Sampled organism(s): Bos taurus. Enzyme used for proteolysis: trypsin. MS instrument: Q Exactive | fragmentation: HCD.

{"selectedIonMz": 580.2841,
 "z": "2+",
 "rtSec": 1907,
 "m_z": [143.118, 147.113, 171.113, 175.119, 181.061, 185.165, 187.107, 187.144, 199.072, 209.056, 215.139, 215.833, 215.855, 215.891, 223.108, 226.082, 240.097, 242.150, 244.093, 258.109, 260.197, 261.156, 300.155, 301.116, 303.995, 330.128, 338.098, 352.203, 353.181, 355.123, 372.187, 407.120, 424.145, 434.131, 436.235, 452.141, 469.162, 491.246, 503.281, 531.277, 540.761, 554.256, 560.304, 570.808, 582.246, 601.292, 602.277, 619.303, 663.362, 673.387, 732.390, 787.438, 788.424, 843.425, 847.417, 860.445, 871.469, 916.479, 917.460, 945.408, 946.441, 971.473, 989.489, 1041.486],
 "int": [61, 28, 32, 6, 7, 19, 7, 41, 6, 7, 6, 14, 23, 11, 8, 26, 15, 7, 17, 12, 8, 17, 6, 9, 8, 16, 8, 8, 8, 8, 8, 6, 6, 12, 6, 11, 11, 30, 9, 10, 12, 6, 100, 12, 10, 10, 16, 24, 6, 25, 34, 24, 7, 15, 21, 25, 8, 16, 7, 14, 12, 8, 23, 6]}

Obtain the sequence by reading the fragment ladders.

Precursor record: m/z 580.2841 | charge 2+ | neutral mass 1158.554 Da.

y ladder as read from the C-terminus, with water plus a proton (19.018) as the base:
y1 147.113: +128.095 = K
y2 260.197: +113.084 = L/I
y4 503.281: +243.084 = a gap (could be D + Q, or E + N, or G + W, in either order)
y5 560.304: +57.023 = G
y6 673.387: +113.083 = L/I
y7 787.438: +114.051 = N
y8 916.479: +129.041 = E
From the final y ion to the full peptide (MH+): 243.08 = a gap (could be D + Q, or E + N, or G + W, in either order)

The steps fix <gap 243.08>ENLG<gap 243.084>LK, where a mass stands for residues that they leave open. Any L could be I.

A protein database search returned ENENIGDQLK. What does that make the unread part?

The gap of 243.08 is EN, calculated 243.086.
The gap of 243.084 is DQ, calculated 243.086.
Whole peptide: calculated 1158.552 Da, measured 1158.554.

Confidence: 99%
Annotation: [(147.113, "y1"), (226.082, "b2-H2O"), (244.093, "b2"), (260.197, "y2"), (301.116, "GDQ internal"), (355.123, "b3-H2O"), (503.281, "y4"), (560.304, "y5"), (582.246, "b5-H2O"), (673.387, "y6"), (787.438, "y7"), (916.479, "y8")]
Probably co-isolated: GLEQLQTENK [z=2] - b2 171.113, y2 261.156, b3 300.155, y4 491.246, y5 619.303, y6 732.390, y7 860.445, y8 989.489